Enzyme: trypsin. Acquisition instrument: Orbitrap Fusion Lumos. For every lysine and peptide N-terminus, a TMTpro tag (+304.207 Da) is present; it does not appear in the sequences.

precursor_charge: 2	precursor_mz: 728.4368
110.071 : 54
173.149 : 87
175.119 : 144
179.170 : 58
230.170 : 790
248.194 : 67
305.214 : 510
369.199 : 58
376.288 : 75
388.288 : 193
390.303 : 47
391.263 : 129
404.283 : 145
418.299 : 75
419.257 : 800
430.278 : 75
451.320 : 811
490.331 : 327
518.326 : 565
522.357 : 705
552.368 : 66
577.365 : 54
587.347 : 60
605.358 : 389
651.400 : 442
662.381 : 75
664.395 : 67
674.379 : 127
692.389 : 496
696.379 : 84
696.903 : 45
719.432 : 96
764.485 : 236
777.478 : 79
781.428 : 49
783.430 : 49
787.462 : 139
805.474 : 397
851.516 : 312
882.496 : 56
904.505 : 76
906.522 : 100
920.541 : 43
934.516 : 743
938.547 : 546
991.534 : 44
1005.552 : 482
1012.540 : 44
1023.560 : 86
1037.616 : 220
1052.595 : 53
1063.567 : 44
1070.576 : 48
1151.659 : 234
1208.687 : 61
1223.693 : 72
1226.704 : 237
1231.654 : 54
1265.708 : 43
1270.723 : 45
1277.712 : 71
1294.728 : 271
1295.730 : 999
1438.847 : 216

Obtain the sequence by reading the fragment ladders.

A neutral mass of 1454.859 Da follows from the precursor at m/z 728.4368 with charge 2+.

In the y series, reading runs from the C-terminus and begins at water plus a proton (19.018):
y1 451.320: +432.302 = K(+304.21)
y2 522.357: +71.037 = A
y3 651.400: +129.043 = E
y4 764.485: +113.085 = L/I
y5 851.516: +87.031 = S
y6 938.547: +87.031 = S
y7 1037.616: +99.069 = V
From the end of the y ladder to the whole peptide (MH+): 418.25 = N with the terminal +304.21

Beginning at a proton (1.007), read the b ions from the N-terminus:
b1 419.257: +418.250 = N with the terminal +304.21
b2 518.326: +99.069 = V
b3 605.358: +87.032 = S
b4 692.389: +87.031 = S
b5 805.474: +113.085 = L/I
b6 934.516: +129.042 = E
b7 1005.552: +71.036 = A
Subtracting water and the last b ion from MH+: 432.30 = K(+304.21)

The assignment is NVSSLEAK, and calculation gives its mass as 1454.859 Da. The ladders do not distinguish L from I.

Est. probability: 0.99
Annotation: 451.320 [y1] | 522.357 [y2] | 651.400 [y3] | 764.485 [y4] | 851.516 [y5] | 938.547 [y6] | 1037.616 [y7] | 419.257 [b1] | 518.326 [b2] | 605.358 [b3] | 692.389 [b4] | 805.474 [b5] | 934.516 [b6] | 1005.552 [b7] | 920.541 [y6-H2O] | 587.347 [b3-H2O] | 674.379 [b4-H2O] | 787.462 [b5-H2O] | 391.263 [a1] | 490.331 [a2] | 577.365 [a3] | 664.395 [a4] | 777.478 [a5] | 906.522 [a6] | 719.432 [precursor-H2O^2] | 305.214 [cleaved tag]